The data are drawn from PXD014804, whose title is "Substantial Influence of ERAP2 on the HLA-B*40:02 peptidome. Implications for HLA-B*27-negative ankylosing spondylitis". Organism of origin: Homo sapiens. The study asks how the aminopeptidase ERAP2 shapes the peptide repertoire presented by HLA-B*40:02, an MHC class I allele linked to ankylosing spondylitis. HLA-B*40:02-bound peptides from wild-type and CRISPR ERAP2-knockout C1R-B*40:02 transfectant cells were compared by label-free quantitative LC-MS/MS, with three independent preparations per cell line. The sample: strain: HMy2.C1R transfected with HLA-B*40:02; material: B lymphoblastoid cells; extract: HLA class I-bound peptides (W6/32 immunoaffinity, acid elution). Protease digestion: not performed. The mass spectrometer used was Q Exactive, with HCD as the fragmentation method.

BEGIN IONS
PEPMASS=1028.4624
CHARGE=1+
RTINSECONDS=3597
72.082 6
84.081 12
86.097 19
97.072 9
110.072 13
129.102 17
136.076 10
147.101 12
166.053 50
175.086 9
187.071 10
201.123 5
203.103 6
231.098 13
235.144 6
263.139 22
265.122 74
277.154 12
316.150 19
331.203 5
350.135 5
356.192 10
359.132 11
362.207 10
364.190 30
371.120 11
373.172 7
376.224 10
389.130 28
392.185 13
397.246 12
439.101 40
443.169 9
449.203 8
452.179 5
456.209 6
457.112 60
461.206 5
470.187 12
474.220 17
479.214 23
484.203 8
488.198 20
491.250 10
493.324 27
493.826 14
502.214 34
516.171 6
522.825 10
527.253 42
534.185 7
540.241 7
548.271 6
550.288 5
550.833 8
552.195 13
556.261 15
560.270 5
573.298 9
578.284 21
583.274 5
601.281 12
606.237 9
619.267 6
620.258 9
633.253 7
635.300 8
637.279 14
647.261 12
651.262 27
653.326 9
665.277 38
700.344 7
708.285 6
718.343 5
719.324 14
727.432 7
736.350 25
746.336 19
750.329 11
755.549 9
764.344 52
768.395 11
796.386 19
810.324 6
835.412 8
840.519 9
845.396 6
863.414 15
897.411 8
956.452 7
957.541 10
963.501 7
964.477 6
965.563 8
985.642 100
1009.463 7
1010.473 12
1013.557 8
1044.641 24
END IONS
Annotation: 265.122 is y2, 764.344 is b7, 166.053 is y1, 527.253 is y4, 665.277 is b6, 502.214 is b5, 364.190 is y3, 389.130 is b4, 736.350 is a7, 479.214 is SDIY internal, 86.097 is imm L/I, 746.336 is b7-H2O, 316.150 is SDI internal, 474.220 is a5, 863.414 is b8, 637.279 is a6, 647.261 is b6-H2O, 371.120 is b4-H2O, 187.071 is b2, 376.224 is IYV internal, 491.250 is DIYV internal, 362.207 is YVV internal, 136.076 is imm Y, 484.203 is b5-H2O, 845.396 is b8-H2O, 72.082 is imm V, 201.123 is y2-CH4SO
Candidate: GESDIYVVM(ox)
Est. probability: 0.99
Chemical formula: C44H69N9O17S | Mass error: +1.9 ppm | Backbone bonds with an ion: 6 of 8 | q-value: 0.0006 | Observed mass: 1027.455 Da | Stretches of unproven order: G1-E2, S3-D4